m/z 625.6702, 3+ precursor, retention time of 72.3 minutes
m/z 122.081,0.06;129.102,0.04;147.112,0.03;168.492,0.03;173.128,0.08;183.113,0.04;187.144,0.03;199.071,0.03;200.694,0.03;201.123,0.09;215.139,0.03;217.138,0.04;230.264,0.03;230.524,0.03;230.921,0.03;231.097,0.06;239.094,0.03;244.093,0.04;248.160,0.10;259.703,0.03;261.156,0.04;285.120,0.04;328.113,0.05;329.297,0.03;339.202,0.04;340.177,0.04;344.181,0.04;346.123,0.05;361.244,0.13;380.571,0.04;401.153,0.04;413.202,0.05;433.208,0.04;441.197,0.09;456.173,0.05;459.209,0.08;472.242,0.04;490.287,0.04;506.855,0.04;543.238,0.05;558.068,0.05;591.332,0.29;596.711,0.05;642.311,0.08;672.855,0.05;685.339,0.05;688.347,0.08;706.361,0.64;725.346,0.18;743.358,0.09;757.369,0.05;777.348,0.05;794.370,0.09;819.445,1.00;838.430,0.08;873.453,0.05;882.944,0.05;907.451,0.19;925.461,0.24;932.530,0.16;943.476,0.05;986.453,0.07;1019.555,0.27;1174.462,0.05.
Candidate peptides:
  VGLNEETLSILDTEITK - 0.99
Precursor error: +0.2 ppm
Matched intensity: 70%
Bond coverage: 11 of 16
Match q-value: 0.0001
Taxon: Staphylococcus aureus
Neutral mass: 1873.989 Da
Identified fragments: y1 +K at 147.112, y2 +T at 248.160, y3 +I at 361.244, y4 +E at 490.287, y5 +T at 591.332, y6 +D at 706.361, y7 +L at 819.445, y8 +I at 932.530, y9 +S at 1019.555, b6 at 642.311, b7 +T at 743.358, b9 +LS at 943.476, y6-H2O at 688.347, b7-H2O at 725.346, b8-H2O at 838.430, b9-H2O at 925.461, a2 at 129.102, internal-LS-CO at 173.128, internal-LS-H2O at 183.113, internal-TL-CO at 187.144, internal-LS at 201.123, internal-TL at 215.139, internal-ET at 231.097, internal-NE at 244.093, internal-DTE-H2O at 328.113, internal-ETL at 344.181, internal-DTE at 346.123, internal-LDTE at 459.209

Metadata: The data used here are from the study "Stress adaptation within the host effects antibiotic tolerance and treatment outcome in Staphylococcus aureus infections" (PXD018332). The sample was sourced from Staphylococcus aureus. Insoluble protein fraction digested with trypsin by microwave-assisted digestion (60°C, 30 min), dried, dissolved in 0.1% formic acid; nanoAcquity UPLC coupled to Q Exactive, HCD fragmentation. Recorded for this sample: extract: insoluble protein fraction, trypsin digest. Proteolysis: trypsin. Run on Q Exactive.